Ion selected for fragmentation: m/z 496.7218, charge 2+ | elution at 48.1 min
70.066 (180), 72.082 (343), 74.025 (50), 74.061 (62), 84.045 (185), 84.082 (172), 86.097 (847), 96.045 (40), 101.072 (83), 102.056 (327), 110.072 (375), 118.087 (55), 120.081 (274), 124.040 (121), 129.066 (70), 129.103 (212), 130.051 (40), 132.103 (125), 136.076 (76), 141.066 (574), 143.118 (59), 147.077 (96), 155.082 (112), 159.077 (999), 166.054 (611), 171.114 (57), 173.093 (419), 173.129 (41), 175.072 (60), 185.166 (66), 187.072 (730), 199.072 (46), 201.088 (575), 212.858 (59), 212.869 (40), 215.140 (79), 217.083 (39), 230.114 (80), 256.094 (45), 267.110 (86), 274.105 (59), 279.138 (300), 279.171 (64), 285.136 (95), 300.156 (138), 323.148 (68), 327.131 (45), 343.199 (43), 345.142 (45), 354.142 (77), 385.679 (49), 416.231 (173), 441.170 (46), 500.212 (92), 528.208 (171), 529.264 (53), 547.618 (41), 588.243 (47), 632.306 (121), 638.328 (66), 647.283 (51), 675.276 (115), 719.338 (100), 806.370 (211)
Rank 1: GESSSEHFL - 99%
Mods: none
Error: +4.4 ppm
Cleavages seen: 6 of 8
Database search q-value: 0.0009
Protein match: ADP-ribosylhydrolase ARH3 (ADPRS, Q9NX46)
Residues: 204-212
Neutral mass: 991.429 Da
Order not fixed by the main ion series: G1-E2, S5-E6
Ions assigned: 84.05 [E-H2O immonium] | 86.10 [L/I immonium] | 102.06 [E immonium] | 110.07 [H immonium] | 120.08 [F immonium] | 132.10 [y1] | 159.08 [a2] | 187.07 [b2] | 256.09 [b3-H2O] | 274.11 [b3] | 279.17 [y2] | 354.14 [internal-SEH] | 416.23 [y3] | 632.31 [y5] | 719.34 [y6] | 806.37 [y7]

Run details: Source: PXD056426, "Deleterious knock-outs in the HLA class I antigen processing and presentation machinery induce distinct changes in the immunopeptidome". Sampled organism(s): Homo sapiens. Sample conditions: strain: HAP1; material: cultured cells; extract: HLA class I immunopeptides (W6/32 immunoprecipitation). The peptides were analyzed without enzymatic digestion. How were the spectra acquired? On Q Exactive HF, using HCD.